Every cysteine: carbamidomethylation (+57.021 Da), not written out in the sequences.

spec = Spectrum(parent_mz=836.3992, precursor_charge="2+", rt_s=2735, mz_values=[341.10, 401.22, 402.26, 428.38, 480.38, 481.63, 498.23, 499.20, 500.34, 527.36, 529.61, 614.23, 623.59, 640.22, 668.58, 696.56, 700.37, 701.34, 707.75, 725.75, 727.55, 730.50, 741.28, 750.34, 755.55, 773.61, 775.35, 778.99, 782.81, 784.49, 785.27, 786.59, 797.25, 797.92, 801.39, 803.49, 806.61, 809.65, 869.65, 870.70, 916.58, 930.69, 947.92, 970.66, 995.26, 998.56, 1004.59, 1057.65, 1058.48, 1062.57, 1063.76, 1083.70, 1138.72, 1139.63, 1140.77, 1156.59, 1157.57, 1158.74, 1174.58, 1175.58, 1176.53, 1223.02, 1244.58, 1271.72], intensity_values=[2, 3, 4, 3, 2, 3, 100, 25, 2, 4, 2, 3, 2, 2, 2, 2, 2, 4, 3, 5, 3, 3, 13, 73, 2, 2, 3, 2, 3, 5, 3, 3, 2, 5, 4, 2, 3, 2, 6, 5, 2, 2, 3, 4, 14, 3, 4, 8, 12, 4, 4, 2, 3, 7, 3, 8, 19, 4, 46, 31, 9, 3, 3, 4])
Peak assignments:
401.22	y3
498.23	y4
668.58	y6
869.65	y9
1157.57	y11
402.26	b3
803.49	b6
1004.59	b9
1174.58	b11
1271.72	b12
480.38	y4-18
1139.63	y11-18
1156.59	b11-18
775.35	a6
499.20	y4 isotope
1140.77	y11-18 isotope
1158.74	y11 isotope
1175.58	b11 isotope
Interpretation: LCQLCQGSGGIPPER
Probability: 0.99
Modifications: only the fixed ones; Chemical formula: C68H114N22O23S2; Calculated monoisotopic mass: 1670.7869 Da; Mass error: -1.8 ppm; Explained intensity: 52%; Protein's organism: Gallus gallus; Observed mass: 1670.784 Da

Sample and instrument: Species of origin: Gallus gallus. The study asks how the proteome of the hen egg vitelline membrane changes during 28 days of egg storage at 4 °C and at 20 °C. Membranes from freshly laid eggs and from stored eggs were pooled (six pools of four eggs per condition) and analysed by label-free GeLC-MS/MS in technical triplicate. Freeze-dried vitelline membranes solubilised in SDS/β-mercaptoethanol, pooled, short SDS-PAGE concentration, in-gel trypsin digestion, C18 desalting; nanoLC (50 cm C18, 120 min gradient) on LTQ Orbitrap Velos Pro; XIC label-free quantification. The sample: strain: Lohmann Tradition laying hens; material: egg vitelline membrane; time: 28 days storage; treatment: storage at 20 °C. Peptides were generated by digestion with trypsin. Tandem mass spectra were obtained on LTQ Orbitrap Velos. MS2 resolution: low (0.5 m/z tolerance).